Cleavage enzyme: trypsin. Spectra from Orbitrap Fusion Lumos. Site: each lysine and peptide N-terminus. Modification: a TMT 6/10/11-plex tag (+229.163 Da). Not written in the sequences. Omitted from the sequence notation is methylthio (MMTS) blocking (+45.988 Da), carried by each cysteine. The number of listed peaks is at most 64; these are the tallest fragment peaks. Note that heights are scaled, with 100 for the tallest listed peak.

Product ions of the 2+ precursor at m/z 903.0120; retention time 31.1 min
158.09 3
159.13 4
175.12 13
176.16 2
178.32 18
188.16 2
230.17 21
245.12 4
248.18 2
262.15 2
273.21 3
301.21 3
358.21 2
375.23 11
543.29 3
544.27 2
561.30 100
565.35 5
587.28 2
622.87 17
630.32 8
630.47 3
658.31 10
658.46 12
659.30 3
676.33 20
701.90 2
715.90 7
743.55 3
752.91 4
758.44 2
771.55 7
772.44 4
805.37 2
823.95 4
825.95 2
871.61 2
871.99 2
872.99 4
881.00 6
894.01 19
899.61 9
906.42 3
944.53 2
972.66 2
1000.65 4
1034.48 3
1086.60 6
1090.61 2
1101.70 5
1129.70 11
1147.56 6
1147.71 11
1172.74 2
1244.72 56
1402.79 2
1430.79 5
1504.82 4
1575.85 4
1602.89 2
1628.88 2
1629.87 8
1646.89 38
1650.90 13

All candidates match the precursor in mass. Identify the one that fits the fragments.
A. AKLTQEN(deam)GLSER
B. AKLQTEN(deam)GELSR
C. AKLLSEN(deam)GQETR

Final answer: B, AKLQTEN(deam)GELSR.

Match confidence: high, 99%
Peak annotations: 175.12 = y1+; 262.15 = y2+; 375.23 = y3+; 561.30 = y5+; 676.33 = y6+; 805.37 = y7+; 906.42 = y8+; 1034.48 = y9+; 1147.56 = y10+; 1504.82 = y11+; 752.91 = y11++; 301.21 = b1+; 658.46 = b2+; 771.55 = b3+; 899.61 = b4+; 1000.65 = b5+; 1129.70 = b6+; 565.35 = b6++; 1244.72 = b7+; 622.87 = b7++; 1430.79 = b9+; 715.90 = b9++; 772.44 = b10++; 158.09 = y1-NH3+; 245.12 = y2-NH3+; 358.21 = y3-NH3+; 543.29 = y5-H2O+; 544.27 = y5-NH3+; 658.31 = y6-H2O+; 659.30 = y6-NH3+; 273.21 = a1+; 630.47 = a2+; 743.55 = a3+; 871.61 = a4+; 972.66 = a5+; 1101.70 = a6+; 1402.79 = a9+; 894.01 = p-H2O++; 230.17 = intact tag